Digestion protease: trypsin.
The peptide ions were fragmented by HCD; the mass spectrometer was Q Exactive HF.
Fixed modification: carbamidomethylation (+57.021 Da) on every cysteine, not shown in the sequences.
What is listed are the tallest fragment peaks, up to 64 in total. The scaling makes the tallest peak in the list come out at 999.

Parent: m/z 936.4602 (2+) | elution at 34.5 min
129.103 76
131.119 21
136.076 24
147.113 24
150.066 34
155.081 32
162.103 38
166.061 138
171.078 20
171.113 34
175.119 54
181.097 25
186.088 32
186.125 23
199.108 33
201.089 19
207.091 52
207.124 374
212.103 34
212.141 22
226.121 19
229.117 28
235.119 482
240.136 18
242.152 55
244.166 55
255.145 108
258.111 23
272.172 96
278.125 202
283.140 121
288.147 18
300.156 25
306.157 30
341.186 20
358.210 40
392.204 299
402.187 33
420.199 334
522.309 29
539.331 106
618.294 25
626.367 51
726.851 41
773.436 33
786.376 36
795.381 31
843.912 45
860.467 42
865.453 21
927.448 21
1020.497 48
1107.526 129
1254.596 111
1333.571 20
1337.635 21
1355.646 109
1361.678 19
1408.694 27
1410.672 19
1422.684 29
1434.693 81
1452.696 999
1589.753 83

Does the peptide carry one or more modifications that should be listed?
Modifications to report: none.

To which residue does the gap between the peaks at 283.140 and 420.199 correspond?
The separation is 137.059, consistent with histidine (H) at residue mass 137.059.

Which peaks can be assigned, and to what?
- 155.081: PG internal
- 171.113: GL internal
- 175.119: y1+
- 181.097: PT-H2O internal
- 186.088: b3+
- 199.108: PT internal
- 207.124: PH-CO internal
- 226.121: GAP internal
- 235.119: PH internal
- 255.145: y2-NH3+
- 272.172: y2+
- 283.140: b4+
- 306.157: APH internal
- 392.204: a5+
- 402.187: b5-H2O+
- 420.199: b5+
- 522.309: y5-NH3+
- 539.331: y5+
- 618.294: b7+
- 626.367: y6+
- 726.851: y13++
- 773.436: y7+
- 786.376: y14-H2O++
- 795.381: y14++
- 843.912: y15++
- 860.467: y8+
- 927.448: parent-H2O++
- 1020.497: y9+
- 1107.526: y10+
- 1254.596: y11+
- 1333.571: b13+
- 1337.635: y12-H2O+
- 1355.646: y12+
- 1434.693: y13-H2O+
- 1452.696: y13+
- 1589.753: y14+

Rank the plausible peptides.
GGAPHPTFSCSFSPGLPR - 99%